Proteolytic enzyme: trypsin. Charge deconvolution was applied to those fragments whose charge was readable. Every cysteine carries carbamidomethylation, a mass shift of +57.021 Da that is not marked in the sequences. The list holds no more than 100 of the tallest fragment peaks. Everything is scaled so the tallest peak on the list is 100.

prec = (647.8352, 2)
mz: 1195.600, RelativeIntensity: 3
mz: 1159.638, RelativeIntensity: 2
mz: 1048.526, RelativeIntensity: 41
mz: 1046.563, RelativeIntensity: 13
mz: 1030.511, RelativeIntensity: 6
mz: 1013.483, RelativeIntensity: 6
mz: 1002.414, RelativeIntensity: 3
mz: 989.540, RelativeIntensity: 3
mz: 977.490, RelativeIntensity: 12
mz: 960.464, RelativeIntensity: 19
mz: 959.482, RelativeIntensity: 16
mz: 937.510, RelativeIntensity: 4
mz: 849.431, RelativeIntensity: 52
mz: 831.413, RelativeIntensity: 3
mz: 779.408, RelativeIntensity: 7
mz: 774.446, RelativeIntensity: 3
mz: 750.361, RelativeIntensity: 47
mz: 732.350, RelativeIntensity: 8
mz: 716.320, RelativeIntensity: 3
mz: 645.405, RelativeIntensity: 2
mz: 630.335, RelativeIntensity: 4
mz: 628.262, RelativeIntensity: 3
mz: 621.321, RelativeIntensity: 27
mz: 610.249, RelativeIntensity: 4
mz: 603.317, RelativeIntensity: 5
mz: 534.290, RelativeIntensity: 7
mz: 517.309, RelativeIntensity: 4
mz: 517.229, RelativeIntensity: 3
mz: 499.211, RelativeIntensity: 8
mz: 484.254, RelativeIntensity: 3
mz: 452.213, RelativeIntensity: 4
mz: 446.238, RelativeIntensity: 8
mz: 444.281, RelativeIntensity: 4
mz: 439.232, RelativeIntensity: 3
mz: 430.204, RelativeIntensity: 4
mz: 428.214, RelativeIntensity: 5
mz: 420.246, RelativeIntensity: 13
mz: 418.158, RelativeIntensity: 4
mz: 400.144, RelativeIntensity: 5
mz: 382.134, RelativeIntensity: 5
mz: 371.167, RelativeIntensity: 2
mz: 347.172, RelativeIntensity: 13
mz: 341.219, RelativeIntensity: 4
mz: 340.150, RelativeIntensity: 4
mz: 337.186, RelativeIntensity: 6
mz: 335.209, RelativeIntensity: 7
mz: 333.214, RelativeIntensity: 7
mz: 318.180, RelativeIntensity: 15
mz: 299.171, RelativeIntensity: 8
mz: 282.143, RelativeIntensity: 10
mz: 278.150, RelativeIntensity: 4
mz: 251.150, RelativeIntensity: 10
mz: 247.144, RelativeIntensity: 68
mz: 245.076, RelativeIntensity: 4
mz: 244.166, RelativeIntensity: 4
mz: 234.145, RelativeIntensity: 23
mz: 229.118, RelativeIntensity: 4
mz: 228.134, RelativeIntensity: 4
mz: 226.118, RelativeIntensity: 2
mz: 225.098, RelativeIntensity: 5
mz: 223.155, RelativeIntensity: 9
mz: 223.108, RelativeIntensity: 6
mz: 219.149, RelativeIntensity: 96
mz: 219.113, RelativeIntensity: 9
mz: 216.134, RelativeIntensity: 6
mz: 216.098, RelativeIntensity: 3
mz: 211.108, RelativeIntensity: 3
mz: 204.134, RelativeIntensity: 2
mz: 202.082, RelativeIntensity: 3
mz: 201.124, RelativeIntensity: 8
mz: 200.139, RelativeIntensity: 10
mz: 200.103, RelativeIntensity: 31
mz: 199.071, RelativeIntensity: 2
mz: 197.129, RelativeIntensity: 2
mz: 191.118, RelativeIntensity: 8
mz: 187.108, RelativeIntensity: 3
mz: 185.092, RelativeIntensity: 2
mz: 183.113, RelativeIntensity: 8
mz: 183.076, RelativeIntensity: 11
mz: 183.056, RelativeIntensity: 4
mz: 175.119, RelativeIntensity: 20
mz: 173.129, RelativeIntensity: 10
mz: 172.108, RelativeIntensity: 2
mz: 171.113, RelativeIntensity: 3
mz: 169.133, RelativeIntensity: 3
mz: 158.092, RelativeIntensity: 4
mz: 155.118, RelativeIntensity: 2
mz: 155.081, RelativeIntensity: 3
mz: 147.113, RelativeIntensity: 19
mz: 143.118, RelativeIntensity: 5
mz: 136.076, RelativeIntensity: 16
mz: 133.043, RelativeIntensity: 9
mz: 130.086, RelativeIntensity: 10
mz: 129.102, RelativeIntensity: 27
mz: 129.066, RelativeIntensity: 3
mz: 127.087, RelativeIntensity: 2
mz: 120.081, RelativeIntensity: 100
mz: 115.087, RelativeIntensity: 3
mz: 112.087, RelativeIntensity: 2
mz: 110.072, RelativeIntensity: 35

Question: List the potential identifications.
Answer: VFAQVESNSVSK (prob. 0.99)

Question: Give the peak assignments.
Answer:
imm(F)	120.081
y1-H2O	129.102
y1-NH3	130.086
y1	147.113
AQ-CO internal	172.108
SV internal	187.108
FA-CO internal	191.118
AQ internal	200.103
QV-CO internal	200.139
VE-CO internal	201.124
SN internal	202.082
VE-H2O internal	211.108
y2-H2O	216.134
FA internal	219.113
a2	219.149
QV internal	228.134
VE internal	229.118
y2	234.145
b2	247.144
AQV internal	299.171
b3	318.180
y3	333.214
FAQ internal	347.172
ESNS internal	418.158
y4	420.246
AQVE internal	428.214
b4	446.238
y5	534.290
y6	621.321
y7-H2O	732.350
y7	750.361
y8-H2O	831.413
y8	849.431
y9-H2O	959.482
y9-NH3	960.464
y9	977.490
y10-H2O	1030.511
y10	1048.526
y11	1195.600

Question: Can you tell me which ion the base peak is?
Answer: It is imm(F) at m/z 120.081: the immonium ion of phenylalanine.

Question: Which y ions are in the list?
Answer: y1, y2, y3, y4, y5, y6, y7, y8, y9, y10 and y11.

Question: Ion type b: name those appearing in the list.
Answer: b2, b3 and b4.

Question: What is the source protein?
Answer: Myb-like protein A (LOC126911280, A0A9R0EZ60, Spodoptera frugiperda), residues 705 to 716; it is shared, with other genes numbering 1.